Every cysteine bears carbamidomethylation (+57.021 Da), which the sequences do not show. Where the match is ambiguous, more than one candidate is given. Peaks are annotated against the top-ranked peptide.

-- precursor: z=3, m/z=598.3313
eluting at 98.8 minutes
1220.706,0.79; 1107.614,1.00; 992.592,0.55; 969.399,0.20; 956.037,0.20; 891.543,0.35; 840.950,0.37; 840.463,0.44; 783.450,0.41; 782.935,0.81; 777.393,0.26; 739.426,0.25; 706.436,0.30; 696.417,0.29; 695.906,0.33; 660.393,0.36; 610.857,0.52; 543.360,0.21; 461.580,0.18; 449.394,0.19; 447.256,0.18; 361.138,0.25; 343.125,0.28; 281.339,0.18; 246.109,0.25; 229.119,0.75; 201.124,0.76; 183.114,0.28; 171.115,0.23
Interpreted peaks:
| m/z | ion |
|---|---|
| 543.36 | y5 |
| 706.44 | y6 +Y |
| 891.54 | y8 +GK |
| 992.59 | y9 +T |
| 1107.61 | y10 +D |
| 1220.71 | y11 +L |
| 610.86 | y11++ |
| 660.39 | y12++ +V |
| 695.91 | y13++ +A |
| 739.43 | y14++ +S |
| 782.94 | y15++ +S |
| 840.46 | y16++ +D |
| 229.12 | b2 +LD |
| 201.12 | a2 |
| 171.12 | internal AV |
| 246.11 | internal SSA |
| 361.14 | internal DSSA |
Hits: {"LDSSAVLDTGKYVGLVR": "99%"}
Modifications: none
Calculated monoisotopic mass: 1791.9731 Da
Error: -0.6 ppm
Explained intensity: 73%
Bond coverage: 11 of 16
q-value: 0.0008
Protein: Leucine-rich PPR motif-containing protein, mitochondrial (LRPPRC, P42704)
Position in protein: 740-756
Protein's organism: Homo sapiens
Neutral mass: 1791.972 Da

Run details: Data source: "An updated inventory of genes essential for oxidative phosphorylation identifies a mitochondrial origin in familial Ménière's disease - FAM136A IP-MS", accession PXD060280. The sample is from Homo sapiens. Immunoprecipitates digested by SP3 on magnetic beads with trypsin, then SCX desalting. Label-free nanoLC on a C18 column with a 130 min gradient, run on an Orbitrap Exploris 480 with DDA and HCD fragmentation. Peptides were produced with trypsin as the protease. MS instrument: Orbitrap Exploris 480 | fragmentation: HCD.